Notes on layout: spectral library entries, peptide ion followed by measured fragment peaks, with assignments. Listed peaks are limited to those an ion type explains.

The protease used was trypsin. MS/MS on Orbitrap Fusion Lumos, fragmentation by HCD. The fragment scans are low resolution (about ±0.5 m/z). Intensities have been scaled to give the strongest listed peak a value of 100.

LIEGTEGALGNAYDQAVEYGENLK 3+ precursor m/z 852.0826
199.13	38	a2
227.20	33	b2
356.19	23	b3 or y3-18
374.23	49	y3
503.26	23	y4
560.37	63	y5
561.32	26	y5+i
625.25	23	b6-18
682.31	17	b7-18
723.42	83	y6
724.38	31	y6+i
750.51	36	y13^2
753.38	20	b8-18
771.46	62	b8
772.37	27	b8+i
884.54	30	b9
941.47	22	b10
951.51	100	y8
952.51	70	y8+i
1022.55	58	y9
1023.49	30	y9+i
1055.55	18	b11
1062.59	17	y20-18^2
1126.57	52	b12
1127.52	25	b12+i
1265.73	40	y11
1428.66	27	y12
1429.78	17	y12+i
How sure: high, 99%

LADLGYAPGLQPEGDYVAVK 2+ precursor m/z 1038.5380
300.19	25	b3
396.28	11	b4-17
442.32	6	a5
470.17	6	b5
579.37	8	y5
633.32	16	b6
704.40	12	b7
751.50	5	y7
959.61	5	y9-18
977.56	41	y9
978.52	24	y9+i
1087.68	5	y10-18
1088.53	8	y10-17
1275.77	10	y12
1355.73	5	y13-17
1372.73	100	y13
1373.78	87	y13+i
1443.80	21	y14
1444.79	14	y14+i
1663.97	7	y16
How sure: high, 99%

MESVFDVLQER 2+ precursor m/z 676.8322
175.24	6	y1
233.27	25	a2
261.20	32	b2
304.28	4	y2
330.27	24	b3-18
348.24	21	b3
415.34	3	y3-17
419.33	4	a4
429.33	9	b4-18
430.33	2	b4-18+i
432.32	11	y3
433.29	2	y3+i
447.33	2	b4
528.46	2	y4-17
545.45	21	y4
546.43	5	y4+i
644.50	34	y5
645.49	9	y5+i
759.54	42	y6
760.51	14	y6+i
889.54	2	y7-17
906.59	100	y7
907.54	44	y7+i
1005.64	20	y8
1006.62	9	y8+i
1074.64	2	y9-18
1075.61	2	y9-17
1092.68	74	y9
1093.61	43	y9+i
1203.66	4	y10-18
1221.71	12	y10
1222.66	7	y10+i
How sure: high, 99%

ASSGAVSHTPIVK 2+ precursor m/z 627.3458
159.03	12	b2
228.19	13	b3-18 or y2-18
246.21	31	y2 or b3
285.15	13	b4-18
303.16	13	b4
346.22	9	a5
356.20	14	b5-18
374.23	25	b5
391.34	9	y7^2
440.89	14	y8^2
445.27	7	a6
455.29	7	b6-18
456.38	65	y4
457.28	14	y4+i
473.23	9	b6
476.41	12	y9^2
505.07	32	y10^2 or b11^2
539.45	28	y5-18 or y11-18^2
548.50	77	y11^2
557.43	26	y5
558.34	7	y5+i
592.04	38	y12^2
618.61	52	parent-18^2
676.50	8	y6-18
679.31	7	b8-18
694.50	26	y6
695.51	8	y6+i
697.39	9	b8
763.50	17	y7-18
780.44	10	b9-18
781.49	100	y7
782.47	34	y7+i
798.40	37	b9
799.42	13	b9+i
862.55	8	y8-18
880.59	48	y8
881.59	22	y8+i
951.62	15	y9
990.59	11	b11-18 or y10-18
1008.57	60	y10 or b11
1095.69	25	y11
1096.65	14	y11+i
1107.63	19	b12
1108.61	10	b12+i
How sure: high, 99%

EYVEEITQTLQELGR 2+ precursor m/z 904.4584
175.07	4	y1
215.13	4	y2-17
232.13	12	y2
265.13	27	a2
275.17	6	b2-18
293.09	27	b2
345.30	12	y3
374.14	14	b3-18
392.12	11	b3
474.33	11	y4
503.18	8	b4-18
521.22	6	b4
585.32	6	y5-17
602.34	15	y5
622.32	3	a5
632.35	4	b5-18
650.31	11	b5
715.46	21	y6
716.43	4	y6+i
763.39	5	b6
799.46	3	y7-17
816.52	31	y7
817.57	9	y7+i
846.46	4	b7-18
926.56	3	y8-18
927.48	7	y8-17
928.52	4	y8-17+i
944.57	30	y8
945.60	10	y8+i
1027.62	8	y9-18
1045.61	100	y9
1046.58	39	y9+i
1075.59	4	b9-18
1158.70	45	y10
1159.66	21	y10+i
1269.74	4	y11-18
1270.78	4	y11-17
1287.78	38	y11
1288.77	15	y11+i
1398.71	6	y12-18
1416.81	40	y12
1417.77	24	y12+i
1515.77	11	y13
1516.87	10	y13+i
How sure: high, 99%